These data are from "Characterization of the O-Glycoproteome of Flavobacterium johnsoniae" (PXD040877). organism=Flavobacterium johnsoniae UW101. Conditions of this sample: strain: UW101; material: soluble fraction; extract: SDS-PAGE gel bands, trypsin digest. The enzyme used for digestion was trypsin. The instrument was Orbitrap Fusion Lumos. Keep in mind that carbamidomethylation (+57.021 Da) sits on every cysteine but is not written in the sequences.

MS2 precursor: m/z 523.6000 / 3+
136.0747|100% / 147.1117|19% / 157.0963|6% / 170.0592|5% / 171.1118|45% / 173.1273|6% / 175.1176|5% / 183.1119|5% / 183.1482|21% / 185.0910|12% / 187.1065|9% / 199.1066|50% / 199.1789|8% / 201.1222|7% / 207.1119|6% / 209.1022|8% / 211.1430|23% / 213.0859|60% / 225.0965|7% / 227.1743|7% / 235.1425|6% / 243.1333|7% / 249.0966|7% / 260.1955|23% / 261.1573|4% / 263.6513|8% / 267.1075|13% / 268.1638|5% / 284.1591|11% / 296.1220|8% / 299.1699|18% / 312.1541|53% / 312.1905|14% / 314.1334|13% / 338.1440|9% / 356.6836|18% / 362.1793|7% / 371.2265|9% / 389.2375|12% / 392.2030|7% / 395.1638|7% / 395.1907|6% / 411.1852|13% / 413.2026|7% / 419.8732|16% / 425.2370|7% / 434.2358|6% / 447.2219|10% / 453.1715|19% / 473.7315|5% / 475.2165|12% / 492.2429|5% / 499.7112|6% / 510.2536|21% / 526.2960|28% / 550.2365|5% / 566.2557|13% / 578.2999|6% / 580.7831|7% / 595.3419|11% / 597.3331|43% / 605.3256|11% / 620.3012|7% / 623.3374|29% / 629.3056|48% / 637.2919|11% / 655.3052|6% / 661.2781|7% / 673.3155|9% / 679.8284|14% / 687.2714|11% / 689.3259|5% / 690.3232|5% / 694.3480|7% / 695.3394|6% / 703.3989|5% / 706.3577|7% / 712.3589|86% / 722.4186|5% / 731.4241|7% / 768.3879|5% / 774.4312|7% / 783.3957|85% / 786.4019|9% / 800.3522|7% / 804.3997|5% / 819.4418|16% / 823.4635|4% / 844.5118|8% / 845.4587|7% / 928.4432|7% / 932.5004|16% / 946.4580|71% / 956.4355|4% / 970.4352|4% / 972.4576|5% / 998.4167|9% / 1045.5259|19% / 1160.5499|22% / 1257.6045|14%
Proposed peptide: LPTPDVYAN[+0.9840]AHELK
Probability: 0.99
Mods: deamidation on N9
Elemental formula: C71H109N17O23
Precursor error: -6.4 ppm
Backbone bonds with an ion: 12 of 13
Taxon: Flavobacterium johnsoniae
Neutral mass: 1567.778 Da
Order not shown by the fragments: L1-P2
Ions assigned: 136.0747 = immonium Y, 712.3589 = y6, 783.3957 = y7, 946.4580 = y8, 213.0859 = int(PD), 312.1541 = int(PDV), 199.1066 = int(PT), 629.3056 = y11^2, 171.1118 = int(PT-28), 597.3331 = y5, 623.3374 = b6, 526.2960 = y4, 260.1955 = y2, 211.1430 = b2, 1160.5499 = y10, 183.1482 = a2, 510.2536 = int(PTPDV), 1045.5259 = y9, 147.1117 = y1, 453.1715 = int(N[+0.9840]AHE), 299.1699 = y5^2, 356.6836 = y6^2, 419.8732 = y11^3, 1257.6045 = y11, 312.1905 = b3, 679.8284 = y12^2, 314.1334 = int(TPD), 267.1075 = int(HE), 411.1852 = int(PTPD), 475.2165 = int(PDVY), 185.0910 = int(PD-28), 389.2375 = y3, 595.3419 = a6, 605.3256 = b6-18, 786.4019 = b7, 371.2265 = y3-18, 338.1440 = int(AHE), 673.3155 = int(PTPDVY), 209.1022 = int(AH), 296.1220 = int(TPD-18), 263.6513 = y4^2, 395.1638 = int(AN[+0.9840]AH), 249.0966 = int(HE-18), 392.2030 = y7^2, 661.2781 = int(PDVYAN[+0.9840]), 243.1333 = int(EL), 413.2026 = int(TPDV), 694.3480 = y6-18, 928.4432 = y8-18, 580.7831 = y10^2, 620.3012 = y11-18^2, 655.3052 = b12^2, 695.3394 = y6-17, 473.7315 = y8^2, 972.4576 = b9, 768.3879 = b7-18